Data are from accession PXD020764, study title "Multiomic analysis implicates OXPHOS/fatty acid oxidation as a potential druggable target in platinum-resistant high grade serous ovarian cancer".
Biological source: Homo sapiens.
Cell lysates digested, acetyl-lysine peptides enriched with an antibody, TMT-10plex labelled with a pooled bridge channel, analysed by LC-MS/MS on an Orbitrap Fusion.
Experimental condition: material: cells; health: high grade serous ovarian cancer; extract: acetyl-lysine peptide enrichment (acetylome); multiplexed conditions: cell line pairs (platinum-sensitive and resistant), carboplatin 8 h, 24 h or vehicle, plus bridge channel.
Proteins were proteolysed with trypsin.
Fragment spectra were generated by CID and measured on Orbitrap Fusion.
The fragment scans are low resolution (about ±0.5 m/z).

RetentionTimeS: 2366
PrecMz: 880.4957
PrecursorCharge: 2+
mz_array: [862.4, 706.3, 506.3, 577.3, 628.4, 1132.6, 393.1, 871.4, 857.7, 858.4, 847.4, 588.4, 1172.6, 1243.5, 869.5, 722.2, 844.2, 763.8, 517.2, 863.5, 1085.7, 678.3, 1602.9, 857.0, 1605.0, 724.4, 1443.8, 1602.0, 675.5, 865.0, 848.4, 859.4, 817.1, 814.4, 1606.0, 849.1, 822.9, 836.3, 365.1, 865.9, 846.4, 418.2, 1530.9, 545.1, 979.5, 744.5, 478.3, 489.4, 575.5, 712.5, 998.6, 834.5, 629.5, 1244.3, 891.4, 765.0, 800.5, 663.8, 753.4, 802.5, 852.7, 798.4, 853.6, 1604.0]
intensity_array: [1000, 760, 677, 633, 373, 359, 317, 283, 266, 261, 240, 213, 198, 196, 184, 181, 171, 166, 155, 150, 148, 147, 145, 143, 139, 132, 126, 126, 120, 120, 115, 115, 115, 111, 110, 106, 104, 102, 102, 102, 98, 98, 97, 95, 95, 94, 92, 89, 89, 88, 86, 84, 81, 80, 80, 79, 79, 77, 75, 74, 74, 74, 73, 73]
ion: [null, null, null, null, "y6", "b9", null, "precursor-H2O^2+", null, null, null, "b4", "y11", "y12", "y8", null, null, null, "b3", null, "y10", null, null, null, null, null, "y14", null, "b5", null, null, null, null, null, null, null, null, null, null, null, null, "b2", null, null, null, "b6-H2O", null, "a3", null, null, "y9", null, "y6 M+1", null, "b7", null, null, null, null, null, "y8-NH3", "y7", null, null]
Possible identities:
- [TMT6plex]-STVASSEAK[Acetyl]PAATIR (0.99)
Molecular formula: C72[13C]4H131N20[15N]O26 | Calculated monoisotopic mass: 1758.9679 Da | Error: +5.1 ppm | Bond coverage: 9 of 14 | From protein: Nuclear factor related to kappa-B-binding protein (NFRKB, Q6P4R8) | Location: 1075-1089 | Protein's organism: Homo sapiens | Precursor neutral mass: 1758.977 Da | Order not shown by the fragments: P10-R15